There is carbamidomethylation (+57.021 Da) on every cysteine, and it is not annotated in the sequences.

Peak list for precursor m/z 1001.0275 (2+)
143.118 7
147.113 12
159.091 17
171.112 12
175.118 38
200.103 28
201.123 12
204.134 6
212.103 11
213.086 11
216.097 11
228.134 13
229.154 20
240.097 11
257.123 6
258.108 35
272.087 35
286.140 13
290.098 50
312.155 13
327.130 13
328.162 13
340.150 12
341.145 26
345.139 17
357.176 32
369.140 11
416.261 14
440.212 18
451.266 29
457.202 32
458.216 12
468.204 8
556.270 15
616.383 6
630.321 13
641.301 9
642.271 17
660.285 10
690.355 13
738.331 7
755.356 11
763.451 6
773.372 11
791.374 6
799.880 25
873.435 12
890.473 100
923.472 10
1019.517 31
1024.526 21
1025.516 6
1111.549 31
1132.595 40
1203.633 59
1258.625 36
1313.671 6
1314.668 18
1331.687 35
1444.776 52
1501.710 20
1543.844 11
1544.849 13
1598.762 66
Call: AQQEVLQALEPQVDYLR selected as M+1, 90%
Modifications: none
Chemical formula: C88H142N24O29
Monoisotopic mass: 1999.0375 Da
Intensity explained: 44%
Organism: Homo sapiens
Precursor neutral mass: 2000.040 Da (M+1 peak)
Order not fixed by the main ion series: A1-Q2, P11-D14, Y15-L16
Matched peaks:
143.118 7 unassigned
147.113 12 unassigned
159.091 17 unassigned
171.112 12 unassigned
175.118 38 y1
200.103 28 b2
201.123 12 unassigned
204.134 6 unassigned
212.103 11 unassigned
213.086 11 unassigned
216.097 11 unassigned
228.134 13 unassigned
229.154 20 unassigned
240.097 11 unassigned
257.123 6 unassigned
258.108 35 unassigned
272.087 35 unassigned
286.140 13 unassigned
290.098 50 unassigned
312.155 13 unassigned
327.130 13 unassigned
328.162 13 b3
340.150 12 unassigned
341.145 26 unassigned
345.139 17 unassigned
357.176 32 QEV internal
369.140 11 unassigned
416.261 14 unassigned
440.212 18 PQVD internal
451.266 29 y3
457.202 32 b4
458.216 12 unassigned
468.204 8 unassigned
556.270 15 b5
616.383 6 unassigned
630.321 13 unassigned
641.301 9 unassigned
642.271 17 unassigned
660.285 10 unassigned
690.355 13 unassigned
738.331 7 unassigned
755.356 11 unassigned
763.451 6 unassigned
773.372 11 unassigned
791.374 6 unassigned
799.880 25 unassigned
873.435 12 y7-NH3
890.473 100 y7
923.472 10 unassigned
1019.517 31 y8
1024.526 21 unassigned
1025.516 6 unassigned
1111.549 31 unassigned
1132.595 40 y9
1203.633 59 y10
1258.625 36 unassigned
1313.671 6 y11-H2O
1314.668 18 y11-NH3
1331.687 35 y11
1444.776 52 y12
1501.710 20 unassigned
1543.844 11 y13
1544.849 13 y13 13C
1598.762 66 unassigned

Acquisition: Sampled organism(s): Homo sapiens. Enzyme: trypsin. Fragmentation mode: HCD.